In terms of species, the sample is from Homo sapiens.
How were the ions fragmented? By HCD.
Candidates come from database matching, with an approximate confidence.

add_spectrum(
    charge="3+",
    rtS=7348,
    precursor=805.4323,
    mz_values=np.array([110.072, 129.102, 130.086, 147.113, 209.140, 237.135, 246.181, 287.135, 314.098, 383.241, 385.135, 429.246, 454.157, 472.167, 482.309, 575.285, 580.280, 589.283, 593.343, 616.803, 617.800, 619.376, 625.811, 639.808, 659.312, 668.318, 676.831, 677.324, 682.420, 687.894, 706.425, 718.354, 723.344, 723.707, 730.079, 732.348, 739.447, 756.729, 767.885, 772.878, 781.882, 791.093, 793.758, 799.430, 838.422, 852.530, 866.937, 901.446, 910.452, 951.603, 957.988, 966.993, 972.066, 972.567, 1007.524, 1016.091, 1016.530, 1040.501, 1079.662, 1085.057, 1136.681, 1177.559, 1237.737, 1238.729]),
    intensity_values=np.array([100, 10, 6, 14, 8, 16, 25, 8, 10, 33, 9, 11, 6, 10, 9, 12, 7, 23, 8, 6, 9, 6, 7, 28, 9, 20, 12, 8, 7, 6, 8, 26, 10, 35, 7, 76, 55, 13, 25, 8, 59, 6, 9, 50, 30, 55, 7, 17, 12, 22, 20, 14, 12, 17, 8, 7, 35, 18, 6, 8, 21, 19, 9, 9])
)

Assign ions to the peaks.
y1+ at 147.113, y2+ at 246.181, y3+ at 383.241, y4+ at 482.309, y6+ at 682.420, y7+ at 739.447, y8+ at 852.530, y9+ at 951.603, y10+ at 1079.662, y11+ at 1136.681, y12+ at 1237.737, y13++ at 687.894, y18++ at 972.066, y21+++ at 730.079, b3+ at 314.098, b4+ at 385.135, b5+ at 472.167, b10+ at 1040.501, b11+ at 1177.559, b11++ at 589.283, b12++ at 639.808, b13++ at 668.318, b14++ at 732.348, b15++ at 781.882, b17++ at 866.937, b18++ at 910.452, b19++ at 966.993, b20++ at 1016.530, b21++ at 1085.057, y1-H2O+ at 129.102, y1-NH3+ at 130.086, b5-H2O+ at 454.157, b11-H2O++ at 580.280, b13-H2O++ at 659.312, b14-H2O++ at 723.344, b15-H2O++ at 772.878, b18-H2O++ at 901.446, b19-H2O++ at 957.988, b20-H2O++ at 1007.524, precursor-H2O+++ at 799.430, int(VH-CO) at 209.140, int(VH) at 237.135, int(TGQ) at 287.135, Imm-H at 110.072, y18++ M+1 at 972.567, y12+ M+1 at 1238.729

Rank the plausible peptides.
[Gln->pyro-Glu]-QDSASPIRTTHTGQVLGSLVHVK
Match probability: 99%